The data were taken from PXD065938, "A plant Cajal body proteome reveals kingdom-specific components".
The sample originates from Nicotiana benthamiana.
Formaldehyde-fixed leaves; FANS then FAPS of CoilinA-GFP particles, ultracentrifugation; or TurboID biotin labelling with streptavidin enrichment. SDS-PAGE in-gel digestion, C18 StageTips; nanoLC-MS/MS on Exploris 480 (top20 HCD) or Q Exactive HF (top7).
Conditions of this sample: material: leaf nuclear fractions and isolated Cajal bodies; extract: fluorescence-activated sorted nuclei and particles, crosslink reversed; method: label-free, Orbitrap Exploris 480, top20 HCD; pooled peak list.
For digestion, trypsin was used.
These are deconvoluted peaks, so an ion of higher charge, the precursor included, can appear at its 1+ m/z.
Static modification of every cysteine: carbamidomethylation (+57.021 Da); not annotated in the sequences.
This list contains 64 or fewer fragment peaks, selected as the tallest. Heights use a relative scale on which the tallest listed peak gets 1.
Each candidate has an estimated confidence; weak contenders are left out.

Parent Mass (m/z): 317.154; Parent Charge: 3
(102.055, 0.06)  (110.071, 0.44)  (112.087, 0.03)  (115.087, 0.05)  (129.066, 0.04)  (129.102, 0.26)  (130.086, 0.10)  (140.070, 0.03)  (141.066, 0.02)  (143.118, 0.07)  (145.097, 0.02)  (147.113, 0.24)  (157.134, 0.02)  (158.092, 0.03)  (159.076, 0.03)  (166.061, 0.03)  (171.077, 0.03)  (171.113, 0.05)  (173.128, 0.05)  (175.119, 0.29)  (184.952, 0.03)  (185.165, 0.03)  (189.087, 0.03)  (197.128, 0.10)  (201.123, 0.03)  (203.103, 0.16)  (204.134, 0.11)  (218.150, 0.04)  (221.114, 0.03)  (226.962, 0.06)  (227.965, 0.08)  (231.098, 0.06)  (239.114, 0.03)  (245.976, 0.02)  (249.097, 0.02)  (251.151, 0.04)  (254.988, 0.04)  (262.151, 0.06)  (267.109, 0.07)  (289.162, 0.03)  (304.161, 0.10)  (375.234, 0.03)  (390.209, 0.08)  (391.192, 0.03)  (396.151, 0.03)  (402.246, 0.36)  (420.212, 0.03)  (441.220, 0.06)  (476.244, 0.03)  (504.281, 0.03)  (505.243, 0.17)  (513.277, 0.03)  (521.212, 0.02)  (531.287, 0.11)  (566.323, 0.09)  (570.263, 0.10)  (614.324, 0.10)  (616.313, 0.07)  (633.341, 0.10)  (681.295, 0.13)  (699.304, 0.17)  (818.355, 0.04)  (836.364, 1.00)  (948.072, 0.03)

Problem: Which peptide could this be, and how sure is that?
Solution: LHEEHER
Estimated probability: 99%

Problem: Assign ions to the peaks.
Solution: 175.119 is y1, 304.161 is y2, 441.220 is y3, 221.114 is y3 2+, 570.263 is y4, 699.304 is y5, 836.364 is y6, 251.151 is b2, 158.092 is y1-NH3, 681.295 is y5-H2O, 818.355 is y6-H2O, 239.114 is HE-CO internal, 249.097 is HE-H2O internal, 267.109 is HE internal, 396.151 is HEE internal, 102.055 is imm E, 110.071 is imm H, 112.087 is imm R-NH3

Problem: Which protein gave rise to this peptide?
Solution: Cullin-4 (LOC104211991, A0A1U7VB00, Nicotiana sylvestris), residues 329 to 335; it is shared, with other genes numbering 1.

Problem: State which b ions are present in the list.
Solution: b2.

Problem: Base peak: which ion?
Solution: What appears at m/z 836.364 is y6, namely the last 6 residues (HEEHER), charge 1+.

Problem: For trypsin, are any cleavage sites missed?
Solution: It has none.